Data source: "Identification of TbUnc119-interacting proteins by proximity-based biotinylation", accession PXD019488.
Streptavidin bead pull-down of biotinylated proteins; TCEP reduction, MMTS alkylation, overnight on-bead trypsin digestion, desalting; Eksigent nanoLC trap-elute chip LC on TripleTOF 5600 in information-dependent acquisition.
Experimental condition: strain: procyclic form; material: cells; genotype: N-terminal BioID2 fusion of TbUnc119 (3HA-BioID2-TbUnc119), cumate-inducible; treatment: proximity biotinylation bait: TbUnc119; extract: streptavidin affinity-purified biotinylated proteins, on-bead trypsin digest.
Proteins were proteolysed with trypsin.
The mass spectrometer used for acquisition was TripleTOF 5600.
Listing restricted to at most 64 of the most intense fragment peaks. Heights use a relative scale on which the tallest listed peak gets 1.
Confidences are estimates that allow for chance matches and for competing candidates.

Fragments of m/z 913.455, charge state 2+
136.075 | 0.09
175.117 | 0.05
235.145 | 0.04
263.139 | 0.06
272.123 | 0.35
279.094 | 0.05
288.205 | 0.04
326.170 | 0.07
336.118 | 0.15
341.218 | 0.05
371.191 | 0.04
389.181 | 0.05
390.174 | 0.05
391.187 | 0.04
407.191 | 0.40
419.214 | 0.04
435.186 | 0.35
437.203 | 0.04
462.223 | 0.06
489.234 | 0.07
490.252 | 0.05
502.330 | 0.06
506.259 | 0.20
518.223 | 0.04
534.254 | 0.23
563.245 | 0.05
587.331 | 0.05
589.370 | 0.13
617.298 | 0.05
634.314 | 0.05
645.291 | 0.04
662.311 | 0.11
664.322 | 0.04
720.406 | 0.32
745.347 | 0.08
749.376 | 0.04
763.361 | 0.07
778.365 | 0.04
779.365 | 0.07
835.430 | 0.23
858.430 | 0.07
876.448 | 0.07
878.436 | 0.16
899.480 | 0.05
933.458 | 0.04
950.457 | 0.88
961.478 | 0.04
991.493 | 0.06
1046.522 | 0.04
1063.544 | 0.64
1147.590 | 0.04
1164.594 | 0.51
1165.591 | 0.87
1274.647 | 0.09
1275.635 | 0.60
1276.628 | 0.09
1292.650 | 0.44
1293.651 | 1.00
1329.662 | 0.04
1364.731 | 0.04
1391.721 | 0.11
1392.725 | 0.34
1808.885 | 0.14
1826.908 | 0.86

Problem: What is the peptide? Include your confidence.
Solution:
- VGDYVQTIDDMSTLLR, probability 0.99

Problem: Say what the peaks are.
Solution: 136.08 = immonium Y, 175.12 = y1, 235.15 = YV-CO internal, 263.14 = YV internal, 272.12 = b3, 288.21 = y2, 336.12 = GDY internal, 407.19 = a4, 435.19 = b4, 502.33 = y4, 506.26 = a5, 534.25 = b5, 589.37 = y5, 634.31 = a6, 645.29 = b6-NH3, 662.31 = b6, 720.41 = y6, 745.35 = b7-H2O, 763.36 = b7, 835.43 = y7, 858.43 = b8-H2O, 876.45 = b8, 950.46 = y8, 1046.52 = y9-NH3, 1063.54 = y9, 1164.59 = y10, 1274.65 = y11-H2O, 1275.64 = y11-NH3, 1276.63 = y11-NH3 isotope, 1292.65 = y11, 1391.72 = y12

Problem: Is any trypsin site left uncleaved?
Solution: No missed cleavages.

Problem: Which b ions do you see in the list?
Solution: b3, b4, b5, b6, b7 and b8.

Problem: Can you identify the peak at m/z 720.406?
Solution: For m/z 720.406, the assignment is y6: the last 6 residues (MSTLLR), charge 1+.

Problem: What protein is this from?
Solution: Doublecortin domain-containing protein (Tb03.3K10.150, Q57V69), residues 69 to 84.